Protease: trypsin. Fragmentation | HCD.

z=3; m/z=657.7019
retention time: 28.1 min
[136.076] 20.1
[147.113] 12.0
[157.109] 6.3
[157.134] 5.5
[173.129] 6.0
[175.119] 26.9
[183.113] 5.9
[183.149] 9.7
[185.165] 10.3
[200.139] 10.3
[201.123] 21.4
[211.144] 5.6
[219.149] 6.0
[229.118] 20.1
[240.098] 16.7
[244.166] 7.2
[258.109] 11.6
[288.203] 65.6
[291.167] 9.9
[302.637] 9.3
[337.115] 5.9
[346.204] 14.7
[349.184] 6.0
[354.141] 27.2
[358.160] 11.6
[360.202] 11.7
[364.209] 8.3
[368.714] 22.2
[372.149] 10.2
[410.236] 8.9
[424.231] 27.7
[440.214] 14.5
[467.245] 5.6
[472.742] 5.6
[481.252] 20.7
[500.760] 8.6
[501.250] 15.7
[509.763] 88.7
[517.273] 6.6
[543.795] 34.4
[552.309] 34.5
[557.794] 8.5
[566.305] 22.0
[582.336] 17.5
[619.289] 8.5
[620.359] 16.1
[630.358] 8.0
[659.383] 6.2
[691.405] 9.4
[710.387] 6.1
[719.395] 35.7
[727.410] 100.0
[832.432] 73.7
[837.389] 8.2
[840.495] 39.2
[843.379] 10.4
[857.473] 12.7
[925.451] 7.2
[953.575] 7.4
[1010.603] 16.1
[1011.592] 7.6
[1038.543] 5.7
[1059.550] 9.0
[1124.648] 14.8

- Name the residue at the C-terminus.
  Arginine [R].

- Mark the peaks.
  175.119 (y1); 288.203 (y2); 517.273 (y4); 630.358 (y5); 727.410 (y6); 364.209 (y6 2+); 840.495 (y7); 953.575 (y8); 1010.603 (y9); 1124.648 (y10); 582.336 (b6); 719.395 (b7); 360.202 (b7 2+); 424.231 (b8 2+); 481.252 (b9 2+); 509.763 (b10 2+); 566.305 (b11 2+); 157.109 (y1-H2O); 710.387 (y6-NH3); 472.742 (b9-NH3 2+); 500.760 (b10-H2O 2+); 501.250 (b10-NH3 2+); 557.794 (b11-NH3 2+); 691.405 (a7); 183.149 (PL-CO internal); 201.123 (DL-CO internal); 211.144 (PL internal); 229.118 (DL internal); 440.214 (PIND internal)

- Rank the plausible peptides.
  RPLTGGHQNGIIPINDLR
Probability: 99%